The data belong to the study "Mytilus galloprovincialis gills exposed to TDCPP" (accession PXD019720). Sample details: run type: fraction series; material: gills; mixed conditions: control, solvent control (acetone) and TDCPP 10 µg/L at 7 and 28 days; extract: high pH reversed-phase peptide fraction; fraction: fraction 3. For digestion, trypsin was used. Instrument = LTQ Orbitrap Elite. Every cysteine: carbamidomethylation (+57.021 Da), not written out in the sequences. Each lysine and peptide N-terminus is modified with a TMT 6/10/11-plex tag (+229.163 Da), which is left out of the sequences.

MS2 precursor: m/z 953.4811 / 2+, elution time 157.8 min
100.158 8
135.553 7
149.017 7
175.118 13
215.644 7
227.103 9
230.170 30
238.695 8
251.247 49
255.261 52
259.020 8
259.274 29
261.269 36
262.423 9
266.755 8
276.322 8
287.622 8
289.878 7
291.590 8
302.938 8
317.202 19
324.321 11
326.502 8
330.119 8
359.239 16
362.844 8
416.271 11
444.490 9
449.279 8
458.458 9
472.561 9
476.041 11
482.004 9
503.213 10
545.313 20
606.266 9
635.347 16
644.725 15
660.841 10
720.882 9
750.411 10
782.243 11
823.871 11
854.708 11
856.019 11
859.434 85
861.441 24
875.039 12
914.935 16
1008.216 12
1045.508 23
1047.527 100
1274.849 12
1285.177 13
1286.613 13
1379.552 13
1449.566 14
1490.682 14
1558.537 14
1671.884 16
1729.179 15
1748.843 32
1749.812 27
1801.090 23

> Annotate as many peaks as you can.
175.118 = y1 | 359.239 = y3 | 635.347 = y5 | 861.441 = y7 | 1047.527 = y8 | 1490.682 = y12 | 317.202 = b1 | 416.271 = b2 | 545.313 = b3 | 859.434 = b6 | 1045.508 = b7 | 503.213 = internal PEFE | 230.170 = intact tag

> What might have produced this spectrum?
1. SVEAQDWPEFEIAR: 0.99

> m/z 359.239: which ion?
m/z 359.239 is assigned as y3, that is, the last 3 residues (IAR), charge 1+.

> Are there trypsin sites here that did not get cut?
No, none.

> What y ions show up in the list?
y1, y3, y5, y7, y8 and y12.

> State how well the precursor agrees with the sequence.
m/z calculated: 953.4808. Resulting error: +0.3 ppm.